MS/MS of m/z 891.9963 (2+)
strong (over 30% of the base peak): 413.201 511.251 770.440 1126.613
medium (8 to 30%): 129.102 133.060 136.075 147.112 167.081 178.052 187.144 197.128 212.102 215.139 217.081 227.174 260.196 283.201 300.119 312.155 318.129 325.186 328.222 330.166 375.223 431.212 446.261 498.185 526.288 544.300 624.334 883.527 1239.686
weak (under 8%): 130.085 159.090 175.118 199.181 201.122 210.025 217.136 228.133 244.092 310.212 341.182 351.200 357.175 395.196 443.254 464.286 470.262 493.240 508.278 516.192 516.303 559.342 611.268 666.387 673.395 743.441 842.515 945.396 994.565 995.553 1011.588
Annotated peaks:
| m/z | ion |
|---|---|
| 147.11 | y1 |
| 260.20 | y2 |
| 375.22 | y3 |
| 446.26 | y4 |
| 559.34 | y5 |
| 673.40 | y6 |
| 770.44 | y7 |
| 883.53 | y8 |
| 1011.59 | y9 |
| 1126.61 | y10 |
| 1239.69 | y11 |
| 215.14 | b2 |
| 330.17 | b3 |
| 431.21 | b4 |
| 544.30 | b5 |
| 129.10 | y1-H2O |
| 130.09 | y1-NH3 |
| 994.57 | y9-NH3 |
| 197.13 | b2-H2O |
| 312.16 | b3-H2O |
| 413.20 | b4-H2O |
| 526.29 | b5-H2O |
| 995.55 | b9-H2O |
| 187.14 | a2 |
| 516.30 | a5 |
| 199.18 | internal LL-CO |
| 212.10 | internal PN |
| 217.08 | internal TD |
| 227.17 | internal LL |
| 228.13 | internal NL |
| 244.09 | internal DQ |
| 300.12 | internal TDT-H2O |
| 310.21 | internal TLL-H2O |
| 318.13 | internal TDT |
| 325.19 | internal LPN |
| 328.22 | internal TLL |
| 357.18 | internal LDQ |
| 470.26 | internal LLDQ |
| 511.25 | internal PNLAD |
| 624.33 | internal PNLADL |
Peptide matches:
#1 LTDTLLDQLPNLADLK, very strong
Mods: none
Calculated mass: 1781.9775 Da
Explained intensity: 79%
Backbone bonds with an ion: 14 of 15
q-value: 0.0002
Source protein: Zinc finger MYND domain-containing protein 10 (Zmynd10, Q99ML0)
Taxon: Mus musculus
Observed mass: 1781.978 Da
Termini: one end was not made by the enzyme

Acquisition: This sample is of Mus musculus origin. The study examines how loss of the IQ-motif protein IQCN causes sperm head defects and fertilization failure. Calmodulin was immunoprecipitated from testes of wild-type and Iqcn knockout mice (two per group) and co-precipitated proteins were quantified label-free by LC-MS to find calmodulin-binding proteins altered by IQCN loss. Conditions of this sample: strain: C57BL/6J; material: testis; time: 8 weeks of age; extract: calmodulin immunoprecipitation eluate. Digestion: trypsin. Acquired on Q Exactive HF. Note that fragments of known charge are reported as if singly charged.